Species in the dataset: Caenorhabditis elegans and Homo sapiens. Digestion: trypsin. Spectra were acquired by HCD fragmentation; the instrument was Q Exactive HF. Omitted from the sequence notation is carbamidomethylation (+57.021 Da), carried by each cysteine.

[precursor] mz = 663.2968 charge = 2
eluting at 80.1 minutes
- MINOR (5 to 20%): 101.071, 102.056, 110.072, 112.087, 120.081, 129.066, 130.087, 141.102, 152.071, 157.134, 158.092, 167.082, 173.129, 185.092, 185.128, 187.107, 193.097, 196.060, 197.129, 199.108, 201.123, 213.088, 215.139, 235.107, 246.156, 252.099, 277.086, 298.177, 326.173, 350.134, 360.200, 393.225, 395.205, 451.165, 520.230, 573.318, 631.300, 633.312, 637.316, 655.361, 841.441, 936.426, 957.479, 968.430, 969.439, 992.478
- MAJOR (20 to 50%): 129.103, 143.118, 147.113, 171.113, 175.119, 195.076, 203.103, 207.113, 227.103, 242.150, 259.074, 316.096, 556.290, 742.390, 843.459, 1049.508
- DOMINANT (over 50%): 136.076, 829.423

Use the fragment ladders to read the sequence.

The precursor is at m/z 663.2968, its charge is 2+, and its neutral mass is 1324.579 Da.

y series read C-terminus first; origin at water plus a proton (19.018):
y1 175.119: +156.101 = R
y2 246.156: +71.037 = A
y3 393.225: +147.069 = F
y4 556.290: +163.065 = Y
y5 655.361: +99.071 = V
y6 742.390: +87.029 = S
y7 829.423: +87.033 = S
y8 992.478: +163.055 = Y
y9 1049.508: +57.030 = G
From the final y ion to the full peptide (MH+): 276.08 = a gap, perhaps E + M(+15.99)

Result: (276.08 Da)GYSSVYFAR, incomplete where a mass is shown.

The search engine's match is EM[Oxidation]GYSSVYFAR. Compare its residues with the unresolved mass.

276.08: EM[Oxidation], 276.078 by calculation
Total: 1324.576 Da calculated, 1324.579 Da from the precursor.

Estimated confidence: firm, 99%
Fragment annotation: [(175.12, "y1"), (246.16, "y2"), (393.23, "y3"), (556.29, "y4"), (655.36, "y5"), (742.39, "y6"), (829.42, "y7"), (992.48, "y8"), (1049.51, "y9"), (277.09, "b2"), (158.09, "y1-NH3"), (213.09, "b2-CH4SO"), (259.07, "b2-H2O"), (316.10, "b3-H2O"), (102.06, "a1"), (631.30, "p-CH4SO²⁺"), (187.11, "SV internal"), (112.09, "Imm-R-NH3"), (120.08, "Imm-F"), (136.08, "Imm-Y")]